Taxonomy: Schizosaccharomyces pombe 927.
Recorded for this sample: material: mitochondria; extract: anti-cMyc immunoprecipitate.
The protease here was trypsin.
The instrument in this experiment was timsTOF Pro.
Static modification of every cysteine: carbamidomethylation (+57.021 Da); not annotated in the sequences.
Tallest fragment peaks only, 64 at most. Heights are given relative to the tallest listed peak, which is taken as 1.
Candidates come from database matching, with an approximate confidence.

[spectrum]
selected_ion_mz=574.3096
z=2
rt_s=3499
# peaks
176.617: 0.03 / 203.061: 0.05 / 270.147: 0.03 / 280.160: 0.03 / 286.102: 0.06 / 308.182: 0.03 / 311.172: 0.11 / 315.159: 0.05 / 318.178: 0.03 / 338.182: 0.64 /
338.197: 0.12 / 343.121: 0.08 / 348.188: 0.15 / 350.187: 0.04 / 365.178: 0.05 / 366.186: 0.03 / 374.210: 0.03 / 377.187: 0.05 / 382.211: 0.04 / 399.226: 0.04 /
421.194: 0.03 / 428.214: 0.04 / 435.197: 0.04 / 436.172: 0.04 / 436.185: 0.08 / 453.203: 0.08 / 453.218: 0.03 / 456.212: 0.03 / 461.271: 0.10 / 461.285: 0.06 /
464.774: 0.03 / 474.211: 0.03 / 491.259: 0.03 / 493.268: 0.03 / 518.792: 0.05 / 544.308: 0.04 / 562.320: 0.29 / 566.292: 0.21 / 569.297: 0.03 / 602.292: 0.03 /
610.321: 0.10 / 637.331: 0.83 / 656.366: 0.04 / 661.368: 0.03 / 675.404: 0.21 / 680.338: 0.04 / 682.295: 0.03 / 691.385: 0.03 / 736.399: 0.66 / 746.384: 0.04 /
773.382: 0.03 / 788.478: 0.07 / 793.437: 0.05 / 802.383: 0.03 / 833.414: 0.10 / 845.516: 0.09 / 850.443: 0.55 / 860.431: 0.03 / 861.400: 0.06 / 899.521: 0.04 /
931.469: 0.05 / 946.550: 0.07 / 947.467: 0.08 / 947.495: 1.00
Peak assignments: 338.182 [y(2)]; 566.292 [y(4)]; 637.331 [y(5)]; 736.399 [y(6)]; 850.443 [y(7)]; 947.495 [y(8)]; 435.197 [y(3)-H2O]; 436.185 [y(3)-NH3]; 833.414 [y(7)-NH3]; 311.172 [int VPN]; 382.211 [int PNVA]; 399.226 [int VAID]; 610.321 [int PNVAID]
ID: TVPNVAIDYR
Certainty: high
Mods: none
Share of listed intensity explained: 60%
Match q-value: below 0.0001
Measured neutral mass: 1146.605 Da
Order not shown by the fragments: T1-V2, I7-D8, Y9-R10
Probable co-eluting peptide: SDTGLLTISGGK, charge 2, m/z 574.81; its peaks: 348.188 [y(4)]; 461.271 [y(5)]; 562.320 [y(6)]; 675.404 [y(7)]; 946.550 [y(10)]